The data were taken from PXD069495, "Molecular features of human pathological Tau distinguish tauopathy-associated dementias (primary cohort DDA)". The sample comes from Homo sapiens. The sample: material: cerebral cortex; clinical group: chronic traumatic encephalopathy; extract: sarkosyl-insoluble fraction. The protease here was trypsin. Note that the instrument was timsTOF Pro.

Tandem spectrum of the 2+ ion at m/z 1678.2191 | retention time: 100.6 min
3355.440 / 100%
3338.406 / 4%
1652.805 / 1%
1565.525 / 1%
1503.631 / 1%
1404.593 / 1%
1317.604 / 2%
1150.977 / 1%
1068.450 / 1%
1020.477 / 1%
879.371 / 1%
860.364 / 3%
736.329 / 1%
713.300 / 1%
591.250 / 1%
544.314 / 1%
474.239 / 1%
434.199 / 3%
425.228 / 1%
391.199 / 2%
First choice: YWTVGSDSAVTSSGDTPVDFFFEFC[Propionamide]DYNK
Posterior probability: 60%
Runners-up: none in contention
Neutral mass: 3354.424 Da
What each peak is: {"y5": 713.300, "y6": 860.364, "y27^2+": 1503.631, "prec": 3355.440}